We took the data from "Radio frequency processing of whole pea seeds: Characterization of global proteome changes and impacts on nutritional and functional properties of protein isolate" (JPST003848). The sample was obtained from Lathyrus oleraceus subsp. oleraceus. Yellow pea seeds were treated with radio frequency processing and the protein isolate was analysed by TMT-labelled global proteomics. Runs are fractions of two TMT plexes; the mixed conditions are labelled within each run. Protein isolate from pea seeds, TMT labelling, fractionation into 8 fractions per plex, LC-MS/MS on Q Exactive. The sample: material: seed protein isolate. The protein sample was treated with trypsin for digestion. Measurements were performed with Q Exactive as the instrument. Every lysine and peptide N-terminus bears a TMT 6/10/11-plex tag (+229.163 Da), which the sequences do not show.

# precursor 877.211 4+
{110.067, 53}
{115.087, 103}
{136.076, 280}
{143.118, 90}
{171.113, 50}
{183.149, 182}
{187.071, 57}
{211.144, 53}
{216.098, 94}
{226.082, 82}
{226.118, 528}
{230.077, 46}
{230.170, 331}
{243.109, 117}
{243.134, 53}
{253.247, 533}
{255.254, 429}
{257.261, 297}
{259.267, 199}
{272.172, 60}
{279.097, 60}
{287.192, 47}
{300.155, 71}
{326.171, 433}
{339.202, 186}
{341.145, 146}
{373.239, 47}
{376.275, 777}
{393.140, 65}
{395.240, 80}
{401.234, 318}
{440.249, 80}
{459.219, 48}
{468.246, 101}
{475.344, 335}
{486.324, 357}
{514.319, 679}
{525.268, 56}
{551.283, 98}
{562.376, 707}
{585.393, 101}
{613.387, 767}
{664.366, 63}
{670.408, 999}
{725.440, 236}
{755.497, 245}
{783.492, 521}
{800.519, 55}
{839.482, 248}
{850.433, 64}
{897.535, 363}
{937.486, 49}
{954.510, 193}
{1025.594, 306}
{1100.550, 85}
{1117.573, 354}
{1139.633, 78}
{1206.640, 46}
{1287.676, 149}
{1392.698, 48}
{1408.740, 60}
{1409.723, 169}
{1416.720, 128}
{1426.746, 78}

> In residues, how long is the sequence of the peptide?
28 residues.

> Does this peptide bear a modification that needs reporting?
No, none.

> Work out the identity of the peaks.
376.275 y1 +K
475.344 y2 +V
562.376 y3 +S
725.440 y4 +Y
839.482 y5 +N
954.510 y6 +D
1117.573 y7 +Y
1287.676 y9 +GI
1416.720 y10 +E
287.192 b1 +G
401.234 b2 +N
514.319 b3 +I
613.387 b4 +V
670.408 b5 +G
783.492 b6 +L
897.535 b7 +N
1025.594 b8 +Q
1139.633 b9 +N
1426.746 b12 +TGE
937.486 y6-NH3
1100.550 y7-NH3
1408.740 b12-H2O
1409.723 b12-NH3
373.239 a2
486.324 a3
585.393 a4
755.497 a6
143.118 int(GL-CO)
171.113 int(GL)
183.149 int(PI-CO)
187.071 int(GE)
211.144 int(PI)
216.098 int(NT)
226.118 int(PQ)
230.077 int(DN)
243.109 int(NQ)
243.134 int(IE)
279.097 int(YD)
300.155 int(IEG)
326.171 int(PID)
339.202 int(PQI)
341.145 int(DPQ)
393.140 int(YDN)
468.246 int(PQIE)
525.268 int(PQIEG)
551.283 int(PIDPQ)
664.366 int(PIDPQI)
136.076 immonium Y
230.170 tag ion

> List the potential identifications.
GNIVGLNQNTGEPIDPQIEGIYDNYSVK (confidence 99%)

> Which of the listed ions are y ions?
y1, y2, y3, y4, y5, y6, y7, y9 and y10.

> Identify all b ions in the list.
b1, b2, b3, b4, b5, b6, b7, b8, b9 and b12.

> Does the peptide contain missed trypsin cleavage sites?
Missed cleavages: none.

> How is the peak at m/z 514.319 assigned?
m/z 514.319 represents b3, namely the first 3 residues (GNI), charge 1+.